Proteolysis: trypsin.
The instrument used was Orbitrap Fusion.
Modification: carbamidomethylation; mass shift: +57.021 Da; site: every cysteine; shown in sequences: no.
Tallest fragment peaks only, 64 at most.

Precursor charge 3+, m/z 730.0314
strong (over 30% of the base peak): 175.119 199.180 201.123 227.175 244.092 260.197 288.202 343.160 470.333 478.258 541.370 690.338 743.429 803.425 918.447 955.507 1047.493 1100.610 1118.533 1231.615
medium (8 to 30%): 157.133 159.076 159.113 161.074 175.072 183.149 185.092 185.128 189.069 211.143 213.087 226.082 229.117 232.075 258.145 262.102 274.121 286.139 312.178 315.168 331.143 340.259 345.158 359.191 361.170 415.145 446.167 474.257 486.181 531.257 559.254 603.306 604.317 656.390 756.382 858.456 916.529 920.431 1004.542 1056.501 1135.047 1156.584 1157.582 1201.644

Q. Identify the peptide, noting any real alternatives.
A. SSSVLCAVDISNPDSDAPILK (99%)

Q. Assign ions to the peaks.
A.
175.072: b_2
244.092: b_3-H2O
260.197: y_2
262.102: b_3
286.139: int. AVD
315.168: int. ISN
331.143: int. CAV
343.160: b_4-H2O
345.158: int. LCA
361.170: b_4
415.145: int. PDSD
446.167: int. CAVD
470.333: y_4
474.257: b_5
478.258: y_9++
486.181: int. PDSDA
541.370: y_5
743.429: y_7
858.456: y_8
955.507: y_9
1156.584: y_11
1157.582: y_11 M+1

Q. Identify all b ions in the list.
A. b2, b3, b4 and b5.

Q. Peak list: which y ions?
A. y2, y4, y5, y7, y8, y9 and y11.